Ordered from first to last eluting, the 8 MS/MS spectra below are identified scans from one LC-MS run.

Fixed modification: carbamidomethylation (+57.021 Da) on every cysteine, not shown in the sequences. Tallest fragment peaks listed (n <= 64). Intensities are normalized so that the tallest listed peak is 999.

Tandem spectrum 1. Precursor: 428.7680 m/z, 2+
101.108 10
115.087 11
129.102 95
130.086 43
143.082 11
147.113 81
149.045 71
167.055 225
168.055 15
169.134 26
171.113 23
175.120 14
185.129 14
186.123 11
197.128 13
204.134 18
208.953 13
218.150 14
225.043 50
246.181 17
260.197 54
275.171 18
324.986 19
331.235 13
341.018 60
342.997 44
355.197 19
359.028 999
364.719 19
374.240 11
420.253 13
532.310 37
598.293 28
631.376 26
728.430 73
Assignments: y1-H2O (129.102) | y1 (147.113) | y8 (728.430) | y1-NH3 (130.086) | y6 (532.310) | y7 (631.376) | y8^2 (364.719) | y3 (275.171) | y2 (218.150) | prec-NH3^2 (420.253) | y4 (374.240) | a1 (101.108)
Leading candidate: KPVSAVGAK (0.99)
Monoisotopic mass: 855.5178 Da
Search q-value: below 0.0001
Protein's organism: Chlamydomonas reinhardtii
Order taken from the database: S4-A5

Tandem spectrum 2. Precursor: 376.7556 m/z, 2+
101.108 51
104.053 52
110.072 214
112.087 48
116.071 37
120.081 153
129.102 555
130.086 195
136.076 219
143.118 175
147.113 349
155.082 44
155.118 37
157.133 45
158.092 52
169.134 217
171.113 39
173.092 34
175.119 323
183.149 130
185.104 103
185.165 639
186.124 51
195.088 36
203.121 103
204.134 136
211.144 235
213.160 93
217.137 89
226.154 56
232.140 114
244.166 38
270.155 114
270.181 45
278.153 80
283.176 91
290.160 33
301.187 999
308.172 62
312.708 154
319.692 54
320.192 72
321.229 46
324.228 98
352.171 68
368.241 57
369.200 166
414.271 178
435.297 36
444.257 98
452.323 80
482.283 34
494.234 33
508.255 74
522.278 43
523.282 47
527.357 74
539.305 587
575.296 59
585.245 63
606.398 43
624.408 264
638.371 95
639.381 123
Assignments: y3 (301.187) | y1-H2O (129.102) | y1 (147.113) | y6 (624.408) | y1-NH3 (130.086) | y4 (414.271) | y6^2 (312.708) | y2 (204.134) | internal-PLL (324.228) | y3-H2O (283.176) | b4 (452.323) | y5 (527.357) | prec-NH3^2 (368.241) | b2 (226.154) | a1 (101.108) | y2-H2O (186.124) | b3-H2O (321.229) | b6 (606.398) | b4-NH3 (435.297)
Leading candidate: KPLLPGK (0.99)
Monoisotopic mass: 751.4956 Da
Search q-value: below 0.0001
Order taken from the database: none

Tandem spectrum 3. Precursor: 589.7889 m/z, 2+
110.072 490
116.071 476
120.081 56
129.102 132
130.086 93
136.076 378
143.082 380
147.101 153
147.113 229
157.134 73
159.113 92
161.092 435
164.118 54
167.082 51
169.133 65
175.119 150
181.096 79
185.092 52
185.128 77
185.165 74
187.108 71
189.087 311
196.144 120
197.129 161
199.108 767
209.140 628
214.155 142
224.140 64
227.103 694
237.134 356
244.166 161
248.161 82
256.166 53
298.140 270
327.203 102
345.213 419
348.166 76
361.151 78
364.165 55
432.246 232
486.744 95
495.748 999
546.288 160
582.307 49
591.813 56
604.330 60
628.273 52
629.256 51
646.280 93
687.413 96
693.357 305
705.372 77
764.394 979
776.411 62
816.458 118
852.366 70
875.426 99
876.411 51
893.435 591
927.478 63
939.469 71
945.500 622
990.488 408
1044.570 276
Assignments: b2 (143.082) | y1 (147.113) | y1-H2O (129.102) | b4 (327.203) | y1-NH3 (130.086) | y8 (852.366) | y3 (364.165) | b3 (256.166)
Leading candidate: AALATGACVGCK (0.90)
Monoisotopic mass: 1177.5584 Da
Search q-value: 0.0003
Protein's organism: Chlamydomonas reinhardtii
Order taken from the database: T5-V9, G10-C11

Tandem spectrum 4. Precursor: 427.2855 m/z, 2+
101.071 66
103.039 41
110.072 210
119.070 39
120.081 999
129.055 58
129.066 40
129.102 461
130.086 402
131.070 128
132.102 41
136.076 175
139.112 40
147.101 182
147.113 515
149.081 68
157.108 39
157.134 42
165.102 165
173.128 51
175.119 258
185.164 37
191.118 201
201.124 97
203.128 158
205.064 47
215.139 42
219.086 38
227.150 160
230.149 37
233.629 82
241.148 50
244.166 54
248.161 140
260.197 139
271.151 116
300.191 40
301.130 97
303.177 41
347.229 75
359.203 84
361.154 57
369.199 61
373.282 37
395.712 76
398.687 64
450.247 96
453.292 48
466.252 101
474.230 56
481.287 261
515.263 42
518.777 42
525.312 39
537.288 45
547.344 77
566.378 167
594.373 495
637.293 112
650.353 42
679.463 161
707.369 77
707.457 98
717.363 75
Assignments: y1 (147.113) | b5 (594.373) | y1-H2O (129.102) | y1-NH3 (130.086) | b4 (481.287) | a5 (566.378) | a6 (679.463) | y2 (260.197) | b2 (271.151) | b6 (707.457) | b4^2 (241.148) | a4 (453.292) | y3 (373.282)
Leading candidate: RNPLLLK (0.95)
Monoisotopic mass: 852.5545 Da
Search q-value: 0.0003
Protein's organism: Chlamydomonas reinhardtii
Order taken from the database: R1-N2, P3-L4

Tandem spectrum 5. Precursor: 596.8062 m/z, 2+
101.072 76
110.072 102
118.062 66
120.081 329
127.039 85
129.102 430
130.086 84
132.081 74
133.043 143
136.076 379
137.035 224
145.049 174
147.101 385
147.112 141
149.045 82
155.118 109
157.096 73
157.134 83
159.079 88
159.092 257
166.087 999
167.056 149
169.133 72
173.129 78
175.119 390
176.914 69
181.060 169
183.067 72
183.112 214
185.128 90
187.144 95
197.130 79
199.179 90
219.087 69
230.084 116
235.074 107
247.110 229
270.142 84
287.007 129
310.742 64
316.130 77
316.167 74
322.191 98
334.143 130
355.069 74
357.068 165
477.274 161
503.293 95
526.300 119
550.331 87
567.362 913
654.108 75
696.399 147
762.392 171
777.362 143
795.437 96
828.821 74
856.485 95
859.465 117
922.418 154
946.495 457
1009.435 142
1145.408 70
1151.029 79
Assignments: y5 (567.362) | y8 (946.495) | y1 (175.119) | imm(Y) (136.076) | b2 (247.110) | b2-CH4SO (183.112) | y6 (696.399) | b3 (334.143) | y7 (859.465) | y5-NH3 (550.331) | b3-CH4SO (270.142) | b3-H2O (316.130)
Leading candidate: VM(ox)SYEPPVVR (0.99)
Monoisotopic mass: 1191.5958 Da
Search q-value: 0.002
Protein's organism: Chlamydomonas reinhardtii
Order taken from the database: V1-M2, P6-V9

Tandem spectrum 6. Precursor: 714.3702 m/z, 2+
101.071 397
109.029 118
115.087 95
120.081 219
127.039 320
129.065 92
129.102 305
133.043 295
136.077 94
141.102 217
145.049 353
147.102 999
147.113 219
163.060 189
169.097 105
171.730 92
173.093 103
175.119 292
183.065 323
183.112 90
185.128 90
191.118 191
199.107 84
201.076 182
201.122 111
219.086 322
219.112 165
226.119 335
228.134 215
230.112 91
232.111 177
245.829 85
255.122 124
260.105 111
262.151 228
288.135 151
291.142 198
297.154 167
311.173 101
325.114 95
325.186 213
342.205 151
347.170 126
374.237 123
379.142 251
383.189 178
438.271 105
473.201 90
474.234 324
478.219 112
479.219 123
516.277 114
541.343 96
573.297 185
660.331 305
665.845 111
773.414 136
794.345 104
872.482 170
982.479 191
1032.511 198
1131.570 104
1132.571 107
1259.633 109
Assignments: imm(Q) (101.071) | y8 (660.331) | y1-H2O (129.102) | imm(C(cam)) (133.043) | y1 (147.113) | a2 (141.102) | y11 (1032.511) | y7 (573.297) | y10 (872.482) | b3 (297.154) | y9 (773.414) | y6 (516.277) | y13 (1259.633) | y12+i (1132.571) | b2 (169.097) | y12 (1131.570)
Leading candidate: APQVCVLSGPAGSGK (0.99)
Monoisotopic mass: 1426.7238 Da
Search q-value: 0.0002
Protein's organism: Chlamydomonas reinhardtii
Order taken from the database: A1-P2, P10-G14

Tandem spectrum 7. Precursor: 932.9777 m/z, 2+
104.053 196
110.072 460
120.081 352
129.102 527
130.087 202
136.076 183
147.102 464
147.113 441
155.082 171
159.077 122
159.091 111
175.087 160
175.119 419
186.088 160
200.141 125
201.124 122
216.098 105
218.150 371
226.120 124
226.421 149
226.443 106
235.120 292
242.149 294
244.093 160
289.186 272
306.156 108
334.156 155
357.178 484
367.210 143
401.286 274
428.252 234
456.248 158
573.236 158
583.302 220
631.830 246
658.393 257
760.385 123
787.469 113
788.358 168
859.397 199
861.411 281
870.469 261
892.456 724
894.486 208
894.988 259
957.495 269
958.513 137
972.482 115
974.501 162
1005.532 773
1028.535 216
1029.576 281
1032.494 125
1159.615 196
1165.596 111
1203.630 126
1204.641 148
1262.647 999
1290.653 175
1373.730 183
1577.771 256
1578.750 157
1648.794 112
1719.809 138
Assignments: y12 (1262.647) | b3 (357.178) | imm(H) (110.072) | y1 (175.119) | imm(F) (120.081) | b2 (242.149) | y3 (401.286) | y9 (957.495) | y8 (870.469) | y6 (658.393) | b15 (1577.771) | y12^2 (631.830) | a4 (428.252) | y11^2 (583.302) | y10 (1028.535) | b4 (456.248) | y11 (1165.596) | internal-PHA (306.156)
Leading candidate: LQDVFPHASPDAADLLR (0.90)
Monoisotopic mass: 1863.9479 Da
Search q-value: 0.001
Protein's organism: Chlamydomonas reinhardtii
Order taken from the database: L1-Q2, P10-D11, A12-D14

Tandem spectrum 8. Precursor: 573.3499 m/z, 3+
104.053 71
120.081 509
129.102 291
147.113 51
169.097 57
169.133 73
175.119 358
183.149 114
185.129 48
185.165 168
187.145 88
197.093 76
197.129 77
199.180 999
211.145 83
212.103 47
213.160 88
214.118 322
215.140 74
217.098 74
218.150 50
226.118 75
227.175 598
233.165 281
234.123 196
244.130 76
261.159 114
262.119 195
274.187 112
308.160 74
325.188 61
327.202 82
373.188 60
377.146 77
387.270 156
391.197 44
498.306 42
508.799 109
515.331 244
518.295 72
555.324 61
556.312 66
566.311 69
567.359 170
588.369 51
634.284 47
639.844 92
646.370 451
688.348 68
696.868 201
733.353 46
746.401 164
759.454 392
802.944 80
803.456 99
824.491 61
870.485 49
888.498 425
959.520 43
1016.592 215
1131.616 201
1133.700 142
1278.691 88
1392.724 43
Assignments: imm(F) (120.081) | y1-H2O (129.102) | a2 (233.165) | y11^2 (567.359) | y11 (1133.700) | b2 (261.159) | y8 (824.491) | y6 (588.369) | y1 (147.113) | y2 (218.150)
Leading candidate: LFNPLPVLHVTGVLAK (0.90)
Monoisotopic mass: 1717.0291 Da
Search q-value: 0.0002
Protein's organism: Chlamydomonas reinhardtii
Order taken from the database: L1-F2, N3-L5, P6-L8, H9-V10, T11-L14

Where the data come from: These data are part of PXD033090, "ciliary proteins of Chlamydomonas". The material is from Chlamydomonas reinhardtii. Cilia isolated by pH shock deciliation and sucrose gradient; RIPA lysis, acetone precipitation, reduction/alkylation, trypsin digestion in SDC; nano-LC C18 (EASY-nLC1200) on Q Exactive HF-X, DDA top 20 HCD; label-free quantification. Recorded for this sample: strain: 21gr (CC-1690, mt+); genotype: wild type; material: cilia. The enzyme used for digestion was trypsin. The data were collected using HCD fragmentation.